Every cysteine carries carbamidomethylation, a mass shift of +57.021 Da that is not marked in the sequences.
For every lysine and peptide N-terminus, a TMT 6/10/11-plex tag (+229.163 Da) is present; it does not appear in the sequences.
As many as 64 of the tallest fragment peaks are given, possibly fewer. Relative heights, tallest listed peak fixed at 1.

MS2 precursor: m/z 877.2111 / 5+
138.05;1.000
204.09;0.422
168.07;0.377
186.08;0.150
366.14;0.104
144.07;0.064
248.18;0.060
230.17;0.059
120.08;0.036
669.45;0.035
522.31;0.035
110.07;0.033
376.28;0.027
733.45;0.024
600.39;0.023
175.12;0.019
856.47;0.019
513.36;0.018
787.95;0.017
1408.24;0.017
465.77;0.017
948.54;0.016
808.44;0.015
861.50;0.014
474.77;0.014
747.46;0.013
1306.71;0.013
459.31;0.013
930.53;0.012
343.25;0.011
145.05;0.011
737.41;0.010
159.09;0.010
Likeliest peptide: LGLSFNSISAVDNGSLANTPHLR with an N-glycan of about 1769 Da, composition not settled, taking the precursor as the M+1 isotope peak - probable
Observed mass: 4381.019 Da
Peaks accounted for:
| m/z | ion |
|---|---|
| 110.07 | imm H |
| 120.08 | imm F |
| 138.05 | ox HexNAc fragment |
| 144.07 | ox HexNAc fragment |
| 168.07 | ox HexNAc-2H2O |
| 175.12 | y1 |
| 186.08 | ox HexNAc-H2O |
| 204.09 | ox HexNAc |
| 230.17 | intact tag |
| 343.25 | b1 |
| 366.14 | ox HexHexNAc |
| 513.36 | b3 |
| 522.31 | y4 |
| 600.39 | b4 |
| 737.41 | y6 |
| 747.46 | b5 |
| 808.44 | y7 |
| 861.50 | b6 |
| 930.53 | b7-18 |
| 948.54 | b7 |
| 1306.71 | Y0^2+ |
| 1408.24 | Y1^2+ |

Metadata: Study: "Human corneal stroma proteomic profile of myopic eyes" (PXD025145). Organism: Homo sapiens. The peptides result from digestion with trypsin. Instrument and fragmentation method: Q Exactive, HCD.